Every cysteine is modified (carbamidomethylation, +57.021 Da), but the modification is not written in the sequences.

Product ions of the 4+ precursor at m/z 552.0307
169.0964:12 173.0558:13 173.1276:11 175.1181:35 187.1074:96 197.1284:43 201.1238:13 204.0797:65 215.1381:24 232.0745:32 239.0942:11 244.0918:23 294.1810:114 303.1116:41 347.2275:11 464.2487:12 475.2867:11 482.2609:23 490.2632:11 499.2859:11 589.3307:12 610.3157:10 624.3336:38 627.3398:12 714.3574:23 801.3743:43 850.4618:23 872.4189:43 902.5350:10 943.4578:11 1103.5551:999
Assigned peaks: y3 (347.2275), y4 (475.2867), y7 (850.4618), y11++ (624.3336), b4-H2O (482.2609), b5-H2O (610.3157), a2 (215.1381)
What it could be:
* ELKEQQDSPGN[Deamidated]KDFLQSLK, probability 55%
* another sequence or form, probability 45%

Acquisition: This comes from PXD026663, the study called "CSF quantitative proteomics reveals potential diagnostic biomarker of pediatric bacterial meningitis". The sample originates from Homo sapiens. Sample conditions: material: cerebrospinal fluid. For digestion, trypsin was used. Instrument = Q Exactive. The peak lists were processed by MaxQuant, which moves fragments of known charge to their 1+ m/z.